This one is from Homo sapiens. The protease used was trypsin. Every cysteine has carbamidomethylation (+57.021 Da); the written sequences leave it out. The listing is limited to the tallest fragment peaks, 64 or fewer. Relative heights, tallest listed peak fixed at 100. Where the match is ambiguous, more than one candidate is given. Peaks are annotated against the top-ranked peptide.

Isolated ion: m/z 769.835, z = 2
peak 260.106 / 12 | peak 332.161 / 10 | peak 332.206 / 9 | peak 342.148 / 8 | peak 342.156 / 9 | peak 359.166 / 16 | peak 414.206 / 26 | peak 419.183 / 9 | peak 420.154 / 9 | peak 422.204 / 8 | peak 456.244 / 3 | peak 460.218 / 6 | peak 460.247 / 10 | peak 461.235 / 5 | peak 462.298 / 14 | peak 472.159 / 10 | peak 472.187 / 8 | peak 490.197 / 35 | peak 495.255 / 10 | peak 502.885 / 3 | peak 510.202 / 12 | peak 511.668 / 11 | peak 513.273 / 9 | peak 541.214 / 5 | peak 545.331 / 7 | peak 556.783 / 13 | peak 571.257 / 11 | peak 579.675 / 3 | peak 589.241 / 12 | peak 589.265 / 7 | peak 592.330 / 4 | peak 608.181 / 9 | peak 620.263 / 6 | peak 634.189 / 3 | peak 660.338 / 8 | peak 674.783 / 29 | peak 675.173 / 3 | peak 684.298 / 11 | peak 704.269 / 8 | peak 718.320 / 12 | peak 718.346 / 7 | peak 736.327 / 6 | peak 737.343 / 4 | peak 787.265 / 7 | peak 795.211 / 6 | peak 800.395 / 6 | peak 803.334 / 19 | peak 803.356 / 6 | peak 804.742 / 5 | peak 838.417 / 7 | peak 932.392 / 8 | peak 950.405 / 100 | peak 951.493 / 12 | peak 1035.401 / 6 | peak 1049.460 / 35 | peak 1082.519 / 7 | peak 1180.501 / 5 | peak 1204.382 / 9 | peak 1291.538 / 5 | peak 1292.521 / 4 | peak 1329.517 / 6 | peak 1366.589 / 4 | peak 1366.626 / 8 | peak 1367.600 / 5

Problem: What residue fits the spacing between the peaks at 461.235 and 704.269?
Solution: Taking the difference yields 243.034, in agreement with tyrosine (Y) with phosphorylation, residue mass 243.030.

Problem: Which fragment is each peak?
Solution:
y4	461.235
y5	704.269
y6	803.334
y7	950.405
y8	1049.460
y9	1180.501
y11	1366.589
b5	490.197
b6	589.265
b7	736.327
y7-H2O	932.392
y10-H2O	1291.538
y10-NH3	1292.521
y11-H2O²⁺	674.783
b5-H2O	472.187
b6-H2O	571.257
b7-H2O	718.320
internal VFVY(ph)	589.241
y11+i	1367.600

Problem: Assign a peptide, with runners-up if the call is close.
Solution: TAGEMVFVY(ph)ENAK (prob. 99%)

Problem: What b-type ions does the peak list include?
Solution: b5, b6 and b7.

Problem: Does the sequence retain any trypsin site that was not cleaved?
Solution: Zero missed sites.

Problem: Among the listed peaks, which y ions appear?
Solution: y4, y5, y6, y7, y8, y9 and y11.